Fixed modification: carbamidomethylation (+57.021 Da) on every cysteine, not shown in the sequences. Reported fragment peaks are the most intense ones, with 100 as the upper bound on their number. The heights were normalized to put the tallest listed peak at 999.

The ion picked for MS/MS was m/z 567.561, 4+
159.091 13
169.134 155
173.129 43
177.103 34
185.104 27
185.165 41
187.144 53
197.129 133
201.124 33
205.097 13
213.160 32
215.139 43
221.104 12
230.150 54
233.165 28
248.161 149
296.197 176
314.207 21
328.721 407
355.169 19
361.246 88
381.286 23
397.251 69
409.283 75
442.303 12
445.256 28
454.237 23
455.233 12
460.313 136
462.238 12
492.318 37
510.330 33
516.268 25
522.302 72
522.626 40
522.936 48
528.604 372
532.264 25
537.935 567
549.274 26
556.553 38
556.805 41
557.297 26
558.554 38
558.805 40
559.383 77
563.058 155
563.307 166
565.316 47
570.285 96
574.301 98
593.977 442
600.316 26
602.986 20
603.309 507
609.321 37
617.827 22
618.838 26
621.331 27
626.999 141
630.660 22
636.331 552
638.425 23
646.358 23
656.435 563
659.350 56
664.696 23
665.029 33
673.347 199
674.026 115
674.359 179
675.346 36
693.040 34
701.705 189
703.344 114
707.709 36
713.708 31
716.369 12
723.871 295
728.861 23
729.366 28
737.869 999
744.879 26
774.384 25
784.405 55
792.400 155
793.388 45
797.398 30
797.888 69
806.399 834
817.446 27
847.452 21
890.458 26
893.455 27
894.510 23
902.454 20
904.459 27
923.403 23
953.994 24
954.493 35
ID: [+27.9949]-RFLEEATRVSQEHPVVLTK
Est. probability: 80%
Observed mass: 2266.215 Da
Interpreted peaks:
m/z 169.13: int. PV-CO
m/z 185.10: b1
m/z 185.17: int. VL-CO
m/z 187.14: int. LT-CO
m/z 197.13: int. PV
m/z 213.16: int. VL
m/z 215.14: int. LT
m/z 230.15: y2-H2O
m/z 248.16: y2
m/z 296.20: int. PVV
m/z 314.21: int. VLT
m/z 328.72: y6²⁺
m/z 361.25: y3
m/z 397.25: y7²⁺
m/z 409.28: int. PVVL
m/z 442.30: y4-H2O
m/z 445.26: b3
m/z 460.31: y4
m/z 510.33: int. PVVLT
m/z 516.27: b8²⁺
m/z 522.30: y14³⁺
m/z 537.94: b13³⁺
m/z 559.38: y5
m/z 563.06: precursor-H2O⁴⁺
m/z 563.31: precursor-NH3⁴⁺
m/z 565.32: y15³⁺
m/z 570.29: b14³⁺
m/z 574.30: b4
m/z 600.32: b10-H2O²⁺
m/z 603.31: b15³⁺
m/z 609.32: b10²⁺
m/z 636.33: b16³⁺
m/z 638.43: y6-H2O
m/z 656.44: y6
m/z 673.35: b11²⁺
m/z 674.03: b17³⁺
m/z 674.36: b17³⁺ iso1
m/z 675.35: a5
m/z 703.34: b5
m/z 707.71: b18³⁺
m/z 728.86: b12-H2O²⁺
m/z 729.37: b12-H2O²⁺ iso1
m/z 737.87: b12²⁺
m/z 774.38: b6
m/z 797.40: b13-H2O²⁺
m/z 797.89: b13-NH3²⁺
m/z 806.40: b13²⁺
m/z 904.46: b15²⁺
m/z 953.99: b16²⁺
m/z 954.49: b16²⁺ iso1

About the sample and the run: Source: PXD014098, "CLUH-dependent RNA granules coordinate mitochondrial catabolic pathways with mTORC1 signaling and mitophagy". Species: Mus musculus. Sample conditions: material: primary hepatocytes; genotype: liver-specific Cluh knockout. Digestion of the proteins employed trypsin. The instrument was Q Exactive, and the fragmentation method was HCD.